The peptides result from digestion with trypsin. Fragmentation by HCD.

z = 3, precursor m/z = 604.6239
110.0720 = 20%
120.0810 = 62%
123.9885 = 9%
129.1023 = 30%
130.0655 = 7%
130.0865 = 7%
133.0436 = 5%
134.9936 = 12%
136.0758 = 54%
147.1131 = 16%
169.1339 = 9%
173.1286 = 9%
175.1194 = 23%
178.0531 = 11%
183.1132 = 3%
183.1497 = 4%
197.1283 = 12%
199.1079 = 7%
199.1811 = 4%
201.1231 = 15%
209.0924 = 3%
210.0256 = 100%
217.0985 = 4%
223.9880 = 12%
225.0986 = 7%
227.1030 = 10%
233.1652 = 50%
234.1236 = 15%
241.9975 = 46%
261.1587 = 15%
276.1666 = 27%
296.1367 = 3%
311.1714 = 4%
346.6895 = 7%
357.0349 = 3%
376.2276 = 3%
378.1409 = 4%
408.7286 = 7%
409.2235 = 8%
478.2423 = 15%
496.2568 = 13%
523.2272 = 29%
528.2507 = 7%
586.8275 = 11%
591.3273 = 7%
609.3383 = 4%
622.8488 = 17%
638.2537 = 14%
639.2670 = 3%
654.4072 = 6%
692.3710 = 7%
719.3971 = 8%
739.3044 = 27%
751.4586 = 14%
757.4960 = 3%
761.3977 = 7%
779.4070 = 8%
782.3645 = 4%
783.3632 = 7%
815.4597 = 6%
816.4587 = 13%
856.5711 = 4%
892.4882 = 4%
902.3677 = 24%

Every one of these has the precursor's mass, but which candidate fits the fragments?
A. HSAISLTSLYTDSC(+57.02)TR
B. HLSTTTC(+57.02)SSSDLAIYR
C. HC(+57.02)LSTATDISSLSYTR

Option: A; peptide: HSAISLTSLYTDSC(+57.02)TR.

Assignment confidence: 99%
Annotated peaks: 110.0720 -> immonium H, 133.0436 -> immonium C(cam), 136.0758 -> immonium Y, 175.1194 -> y1, 225.0986 -> b2, 276.1666 -> y2, 296.1367 -> b3, 346.6895 -> b7-H2O²⁺, 409.2235 -> b4, 478.2423 -> b5-H2O, 496.2568 -> b5, 523.2272 -> y4, 591.3273 -> b6-H2O, 609.3383 -> b6, 638.2537 -> y5, 692.3710 -> b7-H2O, 739.3044 -> y6, 779.4070 -> b8-H2O, 892.4882 -> b9-H2O, 902.3677 -> y7